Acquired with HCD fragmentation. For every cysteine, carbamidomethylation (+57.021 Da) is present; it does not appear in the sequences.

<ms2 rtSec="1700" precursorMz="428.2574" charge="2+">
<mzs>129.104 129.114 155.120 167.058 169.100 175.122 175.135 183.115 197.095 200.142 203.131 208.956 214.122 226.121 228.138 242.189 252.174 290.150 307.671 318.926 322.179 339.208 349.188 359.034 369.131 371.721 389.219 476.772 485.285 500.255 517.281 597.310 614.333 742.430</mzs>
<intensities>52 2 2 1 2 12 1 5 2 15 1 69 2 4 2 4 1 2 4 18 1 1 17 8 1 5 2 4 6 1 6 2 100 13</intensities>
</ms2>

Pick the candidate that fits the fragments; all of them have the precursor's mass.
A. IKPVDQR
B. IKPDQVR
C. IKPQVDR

The answer is C. b and y ions matched to peaks: 7 for A, 7 for B and 9 for C.

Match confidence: secure, 99%
Identified fragments: R immonium 129.11 | y1 175.12 | internal QV-CO 200.14 | internal PQ 226.12 | internal QV 228.14 | b2 242.19 | y2 290.15 | y5(2+) 307.67 | y6(2+) 371.72 | y3 389.22 | y4-NH3 500.26 | y4 517.28 | y5-NH3 597.31 | y5 614.33 | y6 742.43